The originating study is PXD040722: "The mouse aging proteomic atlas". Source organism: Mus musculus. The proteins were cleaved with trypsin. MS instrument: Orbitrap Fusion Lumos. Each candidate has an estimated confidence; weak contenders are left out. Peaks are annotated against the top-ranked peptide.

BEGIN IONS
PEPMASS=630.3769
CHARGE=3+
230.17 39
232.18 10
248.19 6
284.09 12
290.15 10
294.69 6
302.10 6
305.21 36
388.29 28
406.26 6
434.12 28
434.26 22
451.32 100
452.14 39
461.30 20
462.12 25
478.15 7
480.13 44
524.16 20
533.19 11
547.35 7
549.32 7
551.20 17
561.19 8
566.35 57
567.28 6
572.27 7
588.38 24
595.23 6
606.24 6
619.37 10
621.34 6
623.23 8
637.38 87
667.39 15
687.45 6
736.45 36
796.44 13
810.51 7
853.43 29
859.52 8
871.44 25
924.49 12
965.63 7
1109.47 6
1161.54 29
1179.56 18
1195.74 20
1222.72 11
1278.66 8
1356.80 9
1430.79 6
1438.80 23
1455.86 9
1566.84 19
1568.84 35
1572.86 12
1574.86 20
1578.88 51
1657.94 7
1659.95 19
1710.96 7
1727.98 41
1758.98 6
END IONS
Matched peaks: 451.32: y1; 566.35: y2; 305.21: whole tag; 1438.80: b7; 434.26: b1; 667.39: y3; 796.44: y4; 924.49: y5; 1222.72: b5; 1356.80: y6; 1455.86: y7; 965.63: b3; 547.35: b4^2; 549.32: y2-NH3; 406.26: a1
Suggested sequence: [+304.2071]-EVK[+304.2071]QETDK[+304.2071]
Conf.: 0.99
Formula: C64[13C]21H144N14[15N]6O26
Calculated mass: 1888.1087 Da
Share of listed intensity explained: 27%
Bond coverage: 7 of 7
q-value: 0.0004
Source protein: Titin (Ttn, A2ASS6)
Position in protein: 414-421
Organism: Mus musculus
Measured neutral mass: 1888.109 Da